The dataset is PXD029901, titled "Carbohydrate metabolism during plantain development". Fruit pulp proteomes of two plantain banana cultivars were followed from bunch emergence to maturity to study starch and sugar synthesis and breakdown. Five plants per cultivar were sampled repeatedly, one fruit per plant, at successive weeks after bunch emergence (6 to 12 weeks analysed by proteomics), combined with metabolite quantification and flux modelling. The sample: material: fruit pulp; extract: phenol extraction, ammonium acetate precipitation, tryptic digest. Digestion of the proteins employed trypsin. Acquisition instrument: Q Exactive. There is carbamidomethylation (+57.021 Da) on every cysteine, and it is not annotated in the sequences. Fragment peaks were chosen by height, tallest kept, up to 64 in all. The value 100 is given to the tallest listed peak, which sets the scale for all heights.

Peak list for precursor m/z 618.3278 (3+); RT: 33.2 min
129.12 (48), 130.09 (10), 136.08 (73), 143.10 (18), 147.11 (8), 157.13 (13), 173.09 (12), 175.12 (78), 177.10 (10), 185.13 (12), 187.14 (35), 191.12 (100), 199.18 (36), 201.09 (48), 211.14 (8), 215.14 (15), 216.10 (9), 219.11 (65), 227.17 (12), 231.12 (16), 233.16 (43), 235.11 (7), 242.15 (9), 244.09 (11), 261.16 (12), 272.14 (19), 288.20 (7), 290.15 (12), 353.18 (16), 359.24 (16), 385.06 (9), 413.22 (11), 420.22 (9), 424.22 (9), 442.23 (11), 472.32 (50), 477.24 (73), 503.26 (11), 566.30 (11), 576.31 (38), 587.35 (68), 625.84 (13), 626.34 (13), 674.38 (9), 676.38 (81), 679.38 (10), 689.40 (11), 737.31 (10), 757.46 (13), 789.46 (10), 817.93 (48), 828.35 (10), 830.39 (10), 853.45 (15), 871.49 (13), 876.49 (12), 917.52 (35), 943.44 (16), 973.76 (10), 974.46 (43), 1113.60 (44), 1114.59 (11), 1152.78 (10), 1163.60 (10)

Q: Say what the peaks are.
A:
ion	m/z
y2	288.20
y3	359.24
y4	472.32
y5	587.35
y7	757.46
y8	871.49
y11	1113.60
y16++	817.93
y17++	853.45
b2	219.11
b3	290.15
b3-H2O	272.14
a2	191.12

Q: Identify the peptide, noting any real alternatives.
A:
1) FAAELAHGANNGLDIALR (confidence 0.99)

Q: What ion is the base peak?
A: Ion: a2. m/z: 191.12. Corresponds to the first 2 residues (FA), charge 1+, minus CO.

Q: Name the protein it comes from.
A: L-ascorbate peroxidase (GSMUA_181000.1, A0A8D7F9Y5, Musa acuminata), residues 75 to 92 (other genes whose proteins hold it: 2).

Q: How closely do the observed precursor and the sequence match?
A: We calculate m/z 618.3270, so the error is +1.3 ppm.